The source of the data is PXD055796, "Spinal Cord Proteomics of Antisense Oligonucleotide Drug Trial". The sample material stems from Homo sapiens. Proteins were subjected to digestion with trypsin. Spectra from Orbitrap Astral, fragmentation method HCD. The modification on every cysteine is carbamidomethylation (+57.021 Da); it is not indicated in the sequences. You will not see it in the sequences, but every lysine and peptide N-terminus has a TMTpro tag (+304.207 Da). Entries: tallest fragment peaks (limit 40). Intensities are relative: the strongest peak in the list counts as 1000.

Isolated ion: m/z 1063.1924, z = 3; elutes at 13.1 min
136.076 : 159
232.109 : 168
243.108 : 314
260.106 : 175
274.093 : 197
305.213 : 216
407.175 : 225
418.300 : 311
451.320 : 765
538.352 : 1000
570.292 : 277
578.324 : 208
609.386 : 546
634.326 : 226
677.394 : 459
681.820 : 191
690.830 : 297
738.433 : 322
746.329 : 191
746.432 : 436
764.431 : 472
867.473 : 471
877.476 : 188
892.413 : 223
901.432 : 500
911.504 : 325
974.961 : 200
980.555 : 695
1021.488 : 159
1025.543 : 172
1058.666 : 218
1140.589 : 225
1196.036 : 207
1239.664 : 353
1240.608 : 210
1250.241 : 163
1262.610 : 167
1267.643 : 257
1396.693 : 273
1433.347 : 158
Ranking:
1. LCVSFNNQEYNQFCVIEEASK - high, 99%
Mods: only the fixed ones | Chemical formula: C127[13C]14H217N31[15N]4O44S2 | Error: -1.8 ppm | Cleavages seen: 15 of 20 | From protein: Trafficking protein particle complex subunit 11 (TRAPPC11, Q7Z392) | Position in protein: 624-644 | Species: Homo sapiens | Residues the ladder does not order: N7-Q8, Y10-F13, C14-V15
Assignments:
136.076 : 159 = Imm-Y
232.109 : 168 = int. CV-CO
243.108 : 314 = int. NQ
260.106 : 175 = int. CV
274.093 : 197 = none
305.213 : 216 = intact tag
407.175 : 225 = int. FCV
418.300 : 311 = b1
451.320 : 765 = y1
538.352 : 1000 = y2
570.292 : 277 = none
578.324 : 208 = b2
609.386 : 546 = y3
634.326 : 226 = none
677.394 : 459 = b3
681.820 : 191 = none
690.830 : 297 = none
738.433 : 322 = y4
746.329 : 191 = none
746.432 : 436 = b4-H2O
764.431 : 472 = b4
867.473 : 471 = y5
877.476 : 188 = none
892.413 : 223 = none
901.432 : 500 = none
911.504 : 325 = b5
974.961 : 200 = none
980.555 : 695 = y6
1021.488 : 159 = none
1025.543 : 172 = b6
1058.666 : 218 = none
1140.589 : 225 = none
1196.036 : 207 = none
1239.664 : 353 = y8
1240.608 : 210 = none
1250.241 : 163 = none
1262.610 : 167 = none
1267.643 : 257 = b8
1396.693 : 273 = b9
1433.347 : 158 = none